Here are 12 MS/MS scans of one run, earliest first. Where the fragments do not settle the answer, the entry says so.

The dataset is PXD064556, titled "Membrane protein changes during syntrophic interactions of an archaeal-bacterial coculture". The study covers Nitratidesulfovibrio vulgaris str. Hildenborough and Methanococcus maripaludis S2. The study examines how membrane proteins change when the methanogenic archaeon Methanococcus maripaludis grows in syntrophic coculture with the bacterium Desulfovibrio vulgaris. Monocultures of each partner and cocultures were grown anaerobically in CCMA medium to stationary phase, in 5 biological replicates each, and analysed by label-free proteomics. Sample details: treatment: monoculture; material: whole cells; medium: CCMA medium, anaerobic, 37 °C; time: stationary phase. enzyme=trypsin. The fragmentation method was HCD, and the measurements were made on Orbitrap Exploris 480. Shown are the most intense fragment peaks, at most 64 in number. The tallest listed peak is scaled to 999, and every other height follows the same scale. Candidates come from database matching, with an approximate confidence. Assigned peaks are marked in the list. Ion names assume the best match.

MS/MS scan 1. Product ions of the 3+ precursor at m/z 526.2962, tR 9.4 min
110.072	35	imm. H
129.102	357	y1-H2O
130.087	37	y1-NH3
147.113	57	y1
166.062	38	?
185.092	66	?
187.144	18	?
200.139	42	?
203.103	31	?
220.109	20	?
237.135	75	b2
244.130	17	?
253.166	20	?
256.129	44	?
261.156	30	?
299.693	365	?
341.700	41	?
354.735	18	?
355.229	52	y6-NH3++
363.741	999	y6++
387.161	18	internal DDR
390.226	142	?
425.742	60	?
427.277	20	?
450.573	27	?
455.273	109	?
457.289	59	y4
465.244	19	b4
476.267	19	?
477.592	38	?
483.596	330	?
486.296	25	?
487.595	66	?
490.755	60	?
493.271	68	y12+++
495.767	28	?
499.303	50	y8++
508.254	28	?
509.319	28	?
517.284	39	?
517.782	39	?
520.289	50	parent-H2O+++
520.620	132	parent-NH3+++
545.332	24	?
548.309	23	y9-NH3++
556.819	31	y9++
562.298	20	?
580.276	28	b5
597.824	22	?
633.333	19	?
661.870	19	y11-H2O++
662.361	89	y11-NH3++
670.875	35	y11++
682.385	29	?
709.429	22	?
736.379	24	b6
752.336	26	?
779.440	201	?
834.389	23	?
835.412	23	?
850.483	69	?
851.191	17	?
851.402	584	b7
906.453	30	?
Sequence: VHLDDRDIRPGRK (firm)
PTMs: none | Mass error: +4.7 ppm | Matched intensity: 55% | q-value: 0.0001

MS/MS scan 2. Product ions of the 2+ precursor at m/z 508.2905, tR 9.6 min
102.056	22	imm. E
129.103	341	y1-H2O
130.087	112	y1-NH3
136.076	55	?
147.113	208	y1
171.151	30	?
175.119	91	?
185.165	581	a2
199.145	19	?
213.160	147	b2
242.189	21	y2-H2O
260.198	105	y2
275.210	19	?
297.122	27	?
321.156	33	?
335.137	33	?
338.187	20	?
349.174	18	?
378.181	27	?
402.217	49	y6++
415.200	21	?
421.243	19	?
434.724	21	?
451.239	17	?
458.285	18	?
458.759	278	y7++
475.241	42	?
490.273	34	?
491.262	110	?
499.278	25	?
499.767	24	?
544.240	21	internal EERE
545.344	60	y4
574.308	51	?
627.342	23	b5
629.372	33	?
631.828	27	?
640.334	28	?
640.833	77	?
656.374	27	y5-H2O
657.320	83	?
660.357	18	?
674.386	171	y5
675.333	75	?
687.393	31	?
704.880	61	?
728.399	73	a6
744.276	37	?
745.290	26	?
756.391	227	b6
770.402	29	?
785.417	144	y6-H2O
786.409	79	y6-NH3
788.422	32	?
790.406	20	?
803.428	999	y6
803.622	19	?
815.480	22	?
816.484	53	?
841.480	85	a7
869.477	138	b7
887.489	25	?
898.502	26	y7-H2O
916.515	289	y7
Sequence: VIEEREIK (good)
PTMs: none | Mass error: -4.4 ppm | Matched intensity: 74% | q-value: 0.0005

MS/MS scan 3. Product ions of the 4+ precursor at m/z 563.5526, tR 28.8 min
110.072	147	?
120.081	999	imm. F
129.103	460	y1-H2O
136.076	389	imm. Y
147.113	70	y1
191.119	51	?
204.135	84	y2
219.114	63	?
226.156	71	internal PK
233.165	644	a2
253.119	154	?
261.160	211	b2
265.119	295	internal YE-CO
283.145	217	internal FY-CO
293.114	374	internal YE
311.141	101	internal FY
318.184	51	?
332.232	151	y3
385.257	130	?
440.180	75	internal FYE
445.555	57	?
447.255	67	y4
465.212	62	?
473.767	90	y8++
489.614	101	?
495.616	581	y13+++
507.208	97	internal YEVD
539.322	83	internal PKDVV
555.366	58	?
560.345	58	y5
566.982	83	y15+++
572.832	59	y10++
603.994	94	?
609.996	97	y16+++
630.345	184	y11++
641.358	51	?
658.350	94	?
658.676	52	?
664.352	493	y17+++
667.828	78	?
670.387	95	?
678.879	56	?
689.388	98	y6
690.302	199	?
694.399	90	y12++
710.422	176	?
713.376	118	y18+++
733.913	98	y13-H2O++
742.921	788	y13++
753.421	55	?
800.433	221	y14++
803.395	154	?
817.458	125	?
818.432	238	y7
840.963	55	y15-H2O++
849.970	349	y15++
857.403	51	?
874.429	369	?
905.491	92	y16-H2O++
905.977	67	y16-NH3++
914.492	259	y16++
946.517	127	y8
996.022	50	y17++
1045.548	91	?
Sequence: LFYEVDPKDVVKEEIDKGK (firm)
PTMs: none | Mass error: +1.3 ppm | Matched intensity: 77% | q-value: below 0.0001

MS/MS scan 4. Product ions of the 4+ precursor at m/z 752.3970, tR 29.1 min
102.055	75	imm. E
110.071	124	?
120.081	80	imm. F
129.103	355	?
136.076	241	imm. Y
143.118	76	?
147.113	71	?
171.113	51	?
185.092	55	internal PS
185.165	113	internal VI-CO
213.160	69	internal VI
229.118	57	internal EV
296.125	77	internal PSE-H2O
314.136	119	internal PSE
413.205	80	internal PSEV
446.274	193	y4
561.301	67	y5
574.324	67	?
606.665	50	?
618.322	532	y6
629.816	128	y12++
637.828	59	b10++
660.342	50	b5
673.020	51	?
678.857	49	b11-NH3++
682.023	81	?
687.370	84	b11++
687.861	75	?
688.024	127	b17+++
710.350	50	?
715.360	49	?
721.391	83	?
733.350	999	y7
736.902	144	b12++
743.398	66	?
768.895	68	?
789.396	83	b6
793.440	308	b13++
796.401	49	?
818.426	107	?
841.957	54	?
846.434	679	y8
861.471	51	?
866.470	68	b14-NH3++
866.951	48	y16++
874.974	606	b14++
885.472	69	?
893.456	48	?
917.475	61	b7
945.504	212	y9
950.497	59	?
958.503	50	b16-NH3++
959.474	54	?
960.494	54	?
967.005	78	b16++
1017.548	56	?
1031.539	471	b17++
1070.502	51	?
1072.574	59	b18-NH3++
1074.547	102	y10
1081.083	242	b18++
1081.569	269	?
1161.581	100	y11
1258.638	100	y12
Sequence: RLENFEKDNKVVIYPSEVIDGDALSR (firm)
PTMs: none | Mass error: +4.3 ppm | Matched intensity: 75% | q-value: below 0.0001

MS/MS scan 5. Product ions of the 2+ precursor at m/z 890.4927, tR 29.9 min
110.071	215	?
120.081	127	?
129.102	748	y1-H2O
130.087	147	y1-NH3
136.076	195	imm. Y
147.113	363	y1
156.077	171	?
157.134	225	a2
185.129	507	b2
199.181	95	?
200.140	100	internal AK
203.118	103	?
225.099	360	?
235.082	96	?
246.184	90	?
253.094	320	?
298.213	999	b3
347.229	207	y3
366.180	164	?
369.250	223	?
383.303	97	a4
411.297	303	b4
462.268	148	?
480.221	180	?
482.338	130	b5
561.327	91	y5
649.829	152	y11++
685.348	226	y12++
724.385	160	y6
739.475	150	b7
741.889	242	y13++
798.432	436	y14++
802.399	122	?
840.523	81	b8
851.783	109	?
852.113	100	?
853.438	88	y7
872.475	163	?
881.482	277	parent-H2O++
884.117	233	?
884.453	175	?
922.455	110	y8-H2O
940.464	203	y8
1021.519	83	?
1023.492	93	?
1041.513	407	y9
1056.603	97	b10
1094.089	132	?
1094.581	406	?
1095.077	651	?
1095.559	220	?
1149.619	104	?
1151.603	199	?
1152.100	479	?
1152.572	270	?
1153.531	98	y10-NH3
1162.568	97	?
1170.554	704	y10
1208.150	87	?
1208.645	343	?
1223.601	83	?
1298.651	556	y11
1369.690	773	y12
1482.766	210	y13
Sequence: AILIAKETSEYVDSIK (firm)
PTMs: none | Mass error: +2.4 ppm | Matched intensity: 58% | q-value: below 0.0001

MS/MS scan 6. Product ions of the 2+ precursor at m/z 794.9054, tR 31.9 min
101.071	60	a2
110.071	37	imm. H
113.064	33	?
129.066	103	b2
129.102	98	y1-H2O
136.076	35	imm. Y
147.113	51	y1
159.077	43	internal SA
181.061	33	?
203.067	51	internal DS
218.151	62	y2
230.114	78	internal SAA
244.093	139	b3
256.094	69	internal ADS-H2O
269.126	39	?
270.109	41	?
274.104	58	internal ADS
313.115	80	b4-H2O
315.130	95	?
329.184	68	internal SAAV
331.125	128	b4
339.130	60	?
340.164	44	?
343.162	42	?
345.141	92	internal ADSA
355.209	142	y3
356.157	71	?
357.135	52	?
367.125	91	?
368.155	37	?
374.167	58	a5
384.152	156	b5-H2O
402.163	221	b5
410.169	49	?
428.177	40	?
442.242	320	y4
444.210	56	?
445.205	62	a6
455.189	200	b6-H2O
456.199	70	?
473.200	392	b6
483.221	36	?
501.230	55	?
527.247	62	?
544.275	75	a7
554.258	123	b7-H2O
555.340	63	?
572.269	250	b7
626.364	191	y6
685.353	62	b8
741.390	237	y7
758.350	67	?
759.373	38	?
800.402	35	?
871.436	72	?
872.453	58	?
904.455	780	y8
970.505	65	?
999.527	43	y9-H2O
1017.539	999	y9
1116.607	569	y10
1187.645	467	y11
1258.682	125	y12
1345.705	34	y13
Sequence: GADSAAVIYDAISHAK (firm)
PTMs: none | Mass error: +4.4 ppm | Matched intensity: 83% | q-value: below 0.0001

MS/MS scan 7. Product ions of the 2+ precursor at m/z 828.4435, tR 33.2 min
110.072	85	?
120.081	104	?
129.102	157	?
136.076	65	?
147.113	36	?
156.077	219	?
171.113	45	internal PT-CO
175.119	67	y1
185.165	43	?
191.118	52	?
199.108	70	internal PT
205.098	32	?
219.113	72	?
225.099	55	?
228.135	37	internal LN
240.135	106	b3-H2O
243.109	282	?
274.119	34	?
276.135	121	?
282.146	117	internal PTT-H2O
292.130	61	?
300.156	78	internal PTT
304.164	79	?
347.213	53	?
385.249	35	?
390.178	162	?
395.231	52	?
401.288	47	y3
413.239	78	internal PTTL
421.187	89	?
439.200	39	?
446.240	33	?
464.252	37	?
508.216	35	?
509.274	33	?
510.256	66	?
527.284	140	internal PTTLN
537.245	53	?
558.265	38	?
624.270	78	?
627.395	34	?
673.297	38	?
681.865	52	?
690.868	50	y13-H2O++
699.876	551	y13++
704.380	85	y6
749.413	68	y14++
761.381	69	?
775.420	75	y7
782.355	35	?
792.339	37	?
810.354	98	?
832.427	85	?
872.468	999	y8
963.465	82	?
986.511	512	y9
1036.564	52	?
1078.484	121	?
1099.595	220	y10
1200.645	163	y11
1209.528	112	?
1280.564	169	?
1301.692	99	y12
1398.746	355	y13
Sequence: ASVPTTLNPAGMDLIR (firm)
PTMs: none | Mass error: +0.7 ppm | Matched intensity: 55% | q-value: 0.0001
Likely also present: AFGVAMDMATQIDER (2+), giving b2 219.11, b3 276.14, y2 304.16, b5 446.24, y6 761.38, y8 963.47, y9 1078.48, y10 1209.53, y11 1280.56

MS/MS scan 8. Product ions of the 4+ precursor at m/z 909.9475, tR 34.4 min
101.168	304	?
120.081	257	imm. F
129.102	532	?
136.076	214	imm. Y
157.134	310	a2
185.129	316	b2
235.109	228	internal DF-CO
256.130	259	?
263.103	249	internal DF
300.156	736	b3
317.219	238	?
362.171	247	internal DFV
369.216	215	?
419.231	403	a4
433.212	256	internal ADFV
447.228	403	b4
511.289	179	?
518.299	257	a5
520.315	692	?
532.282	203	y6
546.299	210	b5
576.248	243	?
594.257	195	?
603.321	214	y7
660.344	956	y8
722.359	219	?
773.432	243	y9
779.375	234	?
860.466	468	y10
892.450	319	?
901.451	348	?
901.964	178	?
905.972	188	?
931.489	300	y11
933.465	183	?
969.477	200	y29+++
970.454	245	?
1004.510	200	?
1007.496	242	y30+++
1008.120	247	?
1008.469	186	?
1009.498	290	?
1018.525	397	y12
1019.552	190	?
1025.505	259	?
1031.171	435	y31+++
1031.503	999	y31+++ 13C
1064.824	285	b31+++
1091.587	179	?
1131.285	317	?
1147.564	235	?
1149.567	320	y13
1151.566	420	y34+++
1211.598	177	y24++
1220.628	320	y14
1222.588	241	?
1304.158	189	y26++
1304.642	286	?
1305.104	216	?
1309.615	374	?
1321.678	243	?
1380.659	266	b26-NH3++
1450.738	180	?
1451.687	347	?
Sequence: LADFVANGELNAEYIKVESEHSAMSASIGASAAGAR (good)
PTMs: none | Mass error: +2.3 ppm | Matched intensity: 55% | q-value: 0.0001
Likely also present: SPAIAASAM(+15.99)ATVDELSGGR (2+), giving b3 256.13, b4 369.22, b6 511.29, y9 933.47, y10 1004.51, y12 1222.59, y13 1309.62, y15 1451.69

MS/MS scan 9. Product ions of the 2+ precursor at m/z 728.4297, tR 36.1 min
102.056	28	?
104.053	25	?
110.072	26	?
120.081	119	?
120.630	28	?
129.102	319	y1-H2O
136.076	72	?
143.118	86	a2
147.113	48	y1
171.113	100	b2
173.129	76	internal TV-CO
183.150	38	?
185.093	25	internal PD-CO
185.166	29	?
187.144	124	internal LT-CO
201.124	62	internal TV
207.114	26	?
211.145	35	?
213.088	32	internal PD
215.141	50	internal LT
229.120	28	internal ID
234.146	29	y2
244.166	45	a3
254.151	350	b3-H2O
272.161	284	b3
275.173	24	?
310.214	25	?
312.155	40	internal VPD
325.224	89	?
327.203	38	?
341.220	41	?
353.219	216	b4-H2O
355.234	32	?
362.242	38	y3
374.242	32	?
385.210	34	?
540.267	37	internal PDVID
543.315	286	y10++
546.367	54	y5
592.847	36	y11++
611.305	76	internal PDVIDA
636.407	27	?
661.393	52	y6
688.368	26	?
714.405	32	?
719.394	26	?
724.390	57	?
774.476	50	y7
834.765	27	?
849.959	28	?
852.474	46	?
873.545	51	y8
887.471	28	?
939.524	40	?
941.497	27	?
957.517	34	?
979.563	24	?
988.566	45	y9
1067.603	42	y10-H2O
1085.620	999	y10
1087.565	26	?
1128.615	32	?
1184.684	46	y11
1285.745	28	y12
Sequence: GLTVPDVIDAIKSK (firm)
PTMs: none | Mass error: +7.1 ppm | Matched intensity: 75% | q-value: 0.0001

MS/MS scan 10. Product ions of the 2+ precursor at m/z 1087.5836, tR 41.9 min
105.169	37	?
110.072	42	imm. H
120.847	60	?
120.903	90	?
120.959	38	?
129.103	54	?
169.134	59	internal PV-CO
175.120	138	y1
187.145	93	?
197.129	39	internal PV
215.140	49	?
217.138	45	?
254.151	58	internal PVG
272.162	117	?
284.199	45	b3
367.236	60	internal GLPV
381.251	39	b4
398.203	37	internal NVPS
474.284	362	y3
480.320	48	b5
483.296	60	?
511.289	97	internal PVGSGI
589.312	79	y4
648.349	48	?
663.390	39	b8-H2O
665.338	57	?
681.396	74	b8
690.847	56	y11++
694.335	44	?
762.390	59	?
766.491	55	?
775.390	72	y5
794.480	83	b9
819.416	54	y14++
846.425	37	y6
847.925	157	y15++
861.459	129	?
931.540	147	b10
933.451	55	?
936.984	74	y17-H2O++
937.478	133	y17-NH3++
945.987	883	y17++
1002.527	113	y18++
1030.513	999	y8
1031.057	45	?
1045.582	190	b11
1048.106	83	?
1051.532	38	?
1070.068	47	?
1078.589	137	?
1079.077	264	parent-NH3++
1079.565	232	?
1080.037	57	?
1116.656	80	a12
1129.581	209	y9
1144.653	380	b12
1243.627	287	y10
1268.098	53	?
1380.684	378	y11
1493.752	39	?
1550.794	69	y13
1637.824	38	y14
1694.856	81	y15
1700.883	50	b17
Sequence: LGLPVGSGIHNVPSAWDWLR (firm)
PTMs: none | Mass error: +4.3 ppm | Matched intensity: 77% | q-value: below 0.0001

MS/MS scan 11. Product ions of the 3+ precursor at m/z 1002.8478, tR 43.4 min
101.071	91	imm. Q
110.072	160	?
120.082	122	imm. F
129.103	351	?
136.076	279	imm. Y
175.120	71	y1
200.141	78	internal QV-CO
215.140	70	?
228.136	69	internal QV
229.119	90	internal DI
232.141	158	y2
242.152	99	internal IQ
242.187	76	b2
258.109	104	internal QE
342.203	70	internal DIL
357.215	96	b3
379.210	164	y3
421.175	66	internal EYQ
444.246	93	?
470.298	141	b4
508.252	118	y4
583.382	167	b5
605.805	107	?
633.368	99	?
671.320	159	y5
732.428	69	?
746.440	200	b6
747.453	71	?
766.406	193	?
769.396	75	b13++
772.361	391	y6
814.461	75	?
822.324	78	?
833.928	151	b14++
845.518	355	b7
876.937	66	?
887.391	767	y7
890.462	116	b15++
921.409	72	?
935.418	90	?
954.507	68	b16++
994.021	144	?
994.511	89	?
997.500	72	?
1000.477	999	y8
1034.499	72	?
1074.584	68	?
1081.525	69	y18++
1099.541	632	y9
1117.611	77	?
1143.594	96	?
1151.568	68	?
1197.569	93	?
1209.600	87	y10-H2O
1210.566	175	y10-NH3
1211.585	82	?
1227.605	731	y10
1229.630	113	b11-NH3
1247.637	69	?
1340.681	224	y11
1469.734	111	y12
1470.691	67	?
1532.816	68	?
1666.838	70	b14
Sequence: LKDILYVGQSEYQEIQVLDTYEFGR (tentative); alternatively LKDIIYVGQSEYQEIQVLDTYEFGR (tentative)

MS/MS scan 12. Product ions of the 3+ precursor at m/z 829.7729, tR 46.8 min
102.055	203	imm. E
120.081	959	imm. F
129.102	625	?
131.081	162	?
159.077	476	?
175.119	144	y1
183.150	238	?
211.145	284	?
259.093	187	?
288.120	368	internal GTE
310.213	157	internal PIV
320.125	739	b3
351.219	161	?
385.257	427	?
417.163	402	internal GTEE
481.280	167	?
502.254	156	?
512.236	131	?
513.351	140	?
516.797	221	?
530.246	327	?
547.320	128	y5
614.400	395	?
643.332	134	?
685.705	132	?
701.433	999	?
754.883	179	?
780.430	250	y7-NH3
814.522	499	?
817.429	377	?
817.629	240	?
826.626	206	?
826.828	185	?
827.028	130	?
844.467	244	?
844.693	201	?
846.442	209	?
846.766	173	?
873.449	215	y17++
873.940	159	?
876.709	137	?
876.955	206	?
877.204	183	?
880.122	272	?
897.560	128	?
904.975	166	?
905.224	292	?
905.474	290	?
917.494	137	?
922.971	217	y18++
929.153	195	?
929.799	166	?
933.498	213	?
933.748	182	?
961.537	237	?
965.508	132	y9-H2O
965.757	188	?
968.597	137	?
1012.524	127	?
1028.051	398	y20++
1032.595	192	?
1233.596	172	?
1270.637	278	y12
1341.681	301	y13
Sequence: DGFIPIVTGFVAGTEEGHITTLGR (good)
PTMs: none | Mass error: +6.6 ppm | Matched intensity: 29% | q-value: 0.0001